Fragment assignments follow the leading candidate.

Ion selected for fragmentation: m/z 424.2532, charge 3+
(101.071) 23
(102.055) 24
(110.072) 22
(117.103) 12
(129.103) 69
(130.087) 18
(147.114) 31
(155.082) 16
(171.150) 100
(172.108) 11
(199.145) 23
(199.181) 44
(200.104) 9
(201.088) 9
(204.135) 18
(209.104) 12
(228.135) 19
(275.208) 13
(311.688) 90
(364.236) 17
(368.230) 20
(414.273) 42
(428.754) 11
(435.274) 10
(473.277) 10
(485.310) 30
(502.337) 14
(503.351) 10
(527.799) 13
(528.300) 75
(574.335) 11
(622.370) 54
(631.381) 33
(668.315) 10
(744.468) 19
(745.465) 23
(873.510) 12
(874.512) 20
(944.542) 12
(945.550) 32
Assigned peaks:
147.114: y1 +K
275.208: y2 +K
502.337: y4 +NL
631.381: y5 +E
744.468: y6 +I
873.510: y7 +E
944.542: y8 +A
199.145: b2 +VV
129.103: y1-H2O
130.087: y1-NH3
485.310: y4-NH3
527.799: y9-H2O++
171.150: a2
101.071: immonium Q
102.055: immonium E
Candidate sequences: {"VVQAEIENLKK": 0.99}
Modifications: none
Formula: C56H99N15O18
Mass error: +6.7 ppm
Bond coverage: 8 of 10
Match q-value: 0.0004
Precursor neutral mass: 1269.738 Da
Residues whose order the peaks leave open: N8-L9

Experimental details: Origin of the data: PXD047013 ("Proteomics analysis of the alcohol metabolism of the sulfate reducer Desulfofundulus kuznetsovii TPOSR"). The sample was prepared from Desulfofundulus sp. TPOSR. The sample: strain: TPOSR (DSM 110707); genome: GCF_011393055.1; material: cells; treatment: lactate (20 mM) as electron donor; time: mid-exponential phase. Proteins were subjected to digestion with trypsin. The peptide ions were fragmented by HCD; the mass spectrometer was Orbitrap Exploris 480.